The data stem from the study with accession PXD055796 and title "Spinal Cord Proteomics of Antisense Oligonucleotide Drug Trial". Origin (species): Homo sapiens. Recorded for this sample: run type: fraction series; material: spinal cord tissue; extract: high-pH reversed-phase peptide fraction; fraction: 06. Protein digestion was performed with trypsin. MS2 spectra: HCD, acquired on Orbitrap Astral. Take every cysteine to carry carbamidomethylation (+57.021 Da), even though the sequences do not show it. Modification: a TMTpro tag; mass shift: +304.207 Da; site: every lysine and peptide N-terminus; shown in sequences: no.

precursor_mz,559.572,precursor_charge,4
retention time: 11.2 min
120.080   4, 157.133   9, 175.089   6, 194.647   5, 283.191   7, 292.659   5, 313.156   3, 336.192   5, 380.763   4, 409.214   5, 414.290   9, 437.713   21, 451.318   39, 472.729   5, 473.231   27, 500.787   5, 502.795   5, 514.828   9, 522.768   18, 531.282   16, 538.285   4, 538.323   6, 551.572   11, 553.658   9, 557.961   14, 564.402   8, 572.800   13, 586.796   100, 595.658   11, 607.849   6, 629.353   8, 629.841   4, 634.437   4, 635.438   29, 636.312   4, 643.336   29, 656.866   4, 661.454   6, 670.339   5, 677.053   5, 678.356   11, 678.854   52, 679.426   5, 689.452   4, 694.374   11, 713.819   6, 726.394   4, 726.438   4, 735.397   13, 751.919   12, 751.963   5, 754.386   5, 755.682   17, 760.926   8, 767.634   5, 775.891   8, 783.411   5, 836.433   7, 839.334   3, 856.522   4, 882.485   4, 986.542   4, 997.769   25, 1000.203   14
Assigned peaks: 451.318 [y1 +K], 564.402 [y2 +L], 635.438 [y3 +A], 636.312 [b3 +ESD], 437.713 [b5^2 +TH], 473.231 [b6^2 +A], 522.768 [b7^2 +V], 586.796 [b8^2 +Q], 643.336 [b9^2 +I], 678.854 [b10^2 +A], 735.397 [b11^2 +L], 836.433 [b13^2 +MA], 670.339 [b10-NH3^2], 726.394 [b11-H2O^2]
Top candidate: ESDTHAVQIALMALK 99%
Mods: only the fixed ones | Molecular formula: C86[13C]14H169N21[15N]4O29S | Monoisotopic mass: 2234.2590 Da | Share of listed intensity explained: 50% | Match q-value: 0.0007 | Protein: Guanylate cyclase soluble subunit alpha-1 (GUCY1A1, Q02108) | Position in protein: 541-555 | Species: Homo sapiens | Neutral mass: 2234.259 Da | Stretches of unproven order: E1-D3, T4-H5